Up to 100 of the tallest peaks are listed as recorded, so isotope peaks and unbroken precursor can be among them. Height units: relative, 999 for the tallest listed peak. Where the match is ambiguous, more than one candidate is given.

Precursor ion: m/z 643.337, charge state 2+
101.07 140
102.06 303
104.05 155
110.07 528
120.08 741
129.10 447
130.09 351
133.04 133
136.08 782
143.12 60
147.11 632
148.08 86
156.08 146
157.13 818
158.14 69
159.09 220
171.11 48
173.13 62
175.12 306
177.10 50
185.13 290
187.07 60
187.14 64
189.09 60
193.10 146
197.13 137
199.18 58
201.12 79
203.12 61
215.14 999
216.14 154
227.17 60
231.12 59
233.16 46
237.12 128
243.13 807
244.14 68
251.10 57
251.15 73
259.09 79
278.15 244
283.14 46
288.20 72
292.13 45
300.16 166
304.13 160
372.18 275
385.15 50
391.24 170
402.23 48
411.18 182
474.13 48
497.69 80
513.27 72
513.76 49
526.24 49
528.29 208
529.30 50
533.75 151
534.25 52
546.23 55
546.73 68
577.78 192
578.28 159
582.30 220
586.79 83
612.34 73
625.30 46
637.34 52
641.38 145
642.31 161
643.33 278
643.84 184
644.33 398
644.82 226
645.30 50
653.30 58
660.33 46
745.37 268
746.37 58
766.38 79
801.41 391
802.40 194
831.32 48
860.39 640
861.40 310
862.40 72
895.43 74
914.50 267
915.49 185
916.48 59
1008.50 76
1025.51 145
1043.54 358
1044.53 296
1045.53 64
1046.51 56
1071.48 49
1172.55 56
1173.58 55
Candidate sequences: {"LEELC(cam)LHIMK": "99%"}
Calculated mass: 1284.6570 Da
Matched intensity: 46%
Cleavages seen: 9 of 9
Protein match: ATP-dependent RNA helicase DHX29 (DHX29, Q7Z478)
Residues the ladder does not order: none
Peak annotations: 215.14 [a2], 243.13 [b2], 147.11 [y1], 110.07 [Imm-H], 129.10 [y1-18], 801.41 [y6], 1043.54 [y8], 130.09 [y1-17], 102.06 [Imm-E], 643.33 [prec^2+], 372.18 [b3], 914.50 [y7], 278.15 [y2], 528.29 [y4], 577.78 [y9-18^2+], 643.84 [prec^2+ M+1], 411.18 [internal C(cam)LH], 391.24 [y3], 578.28 [y9-18^2+ M+1], 104.05 [Imm-M], 216.14 [a2 M+1], 641.38 [y5], 1025.51 [y8-18], 133.04 [Imm-C(cam)], 586.79 [y9^2+], 1008.50 [b8], 895.43 [b7], 513.27 [y8-18^2+], 244.14 [b2 M+1], 529.30 [y4 M+1], 645.30 [b5], 513.76 [y8-18^2+ M+1]

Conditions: The analysed material came from Homo sapiens. Experimental condition: material: peripheral blood mononuclear cell nuclear extract; treatment: none (nuclear proteome); extract: nuclear extract, FASP digest; method: label-free, SAX fractionation; fraction: SAX pH 6. MS/MS fragmentation: HCD.